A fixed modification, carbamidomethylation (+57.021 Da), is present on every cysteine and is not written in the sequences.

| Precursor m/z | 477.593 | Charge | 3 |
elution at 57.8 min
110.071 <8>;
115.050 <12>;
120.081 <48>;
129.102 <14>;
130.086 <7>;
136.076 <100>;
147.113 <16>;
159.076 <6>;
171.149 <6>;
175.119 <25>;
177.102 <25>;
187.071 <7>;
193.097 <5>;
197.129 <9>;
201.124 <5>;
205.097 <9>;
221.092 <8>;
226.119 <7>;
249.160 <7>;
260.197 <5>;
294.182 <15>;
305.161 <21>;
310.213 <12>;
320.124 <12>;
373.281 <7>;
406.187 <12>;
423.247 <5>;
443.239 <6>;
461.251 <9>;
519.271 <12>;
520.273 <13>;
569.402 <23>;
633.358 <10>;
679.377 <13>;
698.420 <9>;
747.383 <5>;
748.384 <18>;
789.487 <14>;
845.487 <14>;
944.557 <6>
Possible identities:
#1 GGEGSVVFSHILTK - 0.90
Modified residues: none; Formula: C64H103N17O20; Calculated monoisotopic mass: 1429.7565 Da; Share of listed intensity explained: 24%; Backbone bonds with an ion: 5 of 13; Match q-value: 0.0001
Peak labels:
| m/z | ion |
|---|---|
| 147.11 | y1 |
| 698.42 | y6 |
| 845.49 | y7 |
| 423.25 | y7++ |
| 944.56 | y8 |
| 115.05 | b2 |
| 129.10 | y1-H2O |
| 130.09 | y1-NH3 |
| 110.07 | imm H |
| 120.08 | imm F |
Likely also present: GFDLIACR, charge 2, m/z 476.24; its peaks: y1 175.12, b2 205.10, b3 320.12, y3 406.19, y4 519.27, y6 747.38

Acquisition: Protease for the digest: trypsin. Acquisition details: instrument Orbitrap Exploris 480, fragmentation HCD.